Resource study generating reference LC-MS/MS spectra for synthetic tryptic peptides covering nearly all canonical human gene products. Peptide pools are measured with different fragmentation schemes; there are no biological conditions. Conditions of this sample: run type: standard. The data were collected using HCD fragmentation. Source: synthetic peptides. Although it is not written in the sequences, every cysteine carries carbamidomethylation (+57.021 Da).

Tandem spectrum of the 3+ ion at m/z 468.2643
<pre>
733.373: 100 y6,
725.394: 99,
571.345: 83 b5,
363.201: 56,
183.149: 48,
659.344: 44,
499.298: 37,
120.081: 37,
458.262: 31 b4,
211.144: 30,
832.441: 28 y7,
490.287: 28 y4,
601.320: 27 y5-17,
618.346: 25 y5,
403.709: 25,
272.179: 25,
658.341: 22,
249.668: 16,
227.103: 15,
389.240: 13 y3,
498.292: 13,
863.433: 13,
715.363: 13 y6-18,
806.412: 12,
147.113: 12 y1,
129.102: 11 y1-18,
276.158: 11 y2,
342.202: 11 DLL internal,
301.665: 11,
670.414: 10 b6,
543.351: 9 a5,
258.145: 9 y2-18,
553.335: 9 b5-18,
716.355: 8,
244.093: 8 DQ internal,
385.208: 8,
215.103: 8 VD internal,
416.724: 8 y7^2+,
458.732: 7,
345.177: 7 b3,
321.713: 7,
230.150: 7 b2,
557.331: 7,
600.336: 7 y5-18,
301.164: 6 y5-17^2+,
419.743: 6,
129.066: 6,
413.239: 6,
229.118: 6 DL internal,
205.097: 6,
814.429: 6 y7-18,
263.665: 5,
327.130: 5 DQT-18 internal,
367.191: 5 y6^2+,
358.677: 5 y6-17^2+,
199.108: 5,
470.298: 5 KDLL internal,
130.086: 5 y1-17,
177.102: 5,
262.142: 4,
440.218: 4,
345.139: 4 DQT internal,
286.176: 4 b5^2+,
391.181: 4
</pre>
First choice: TKDLLVDQTIEK
Chance of being right: 0.99
Monoisotopic mass: 1401.7715 Da
Cleavages seen: 10 of 11
Order taken from the database: T1-K2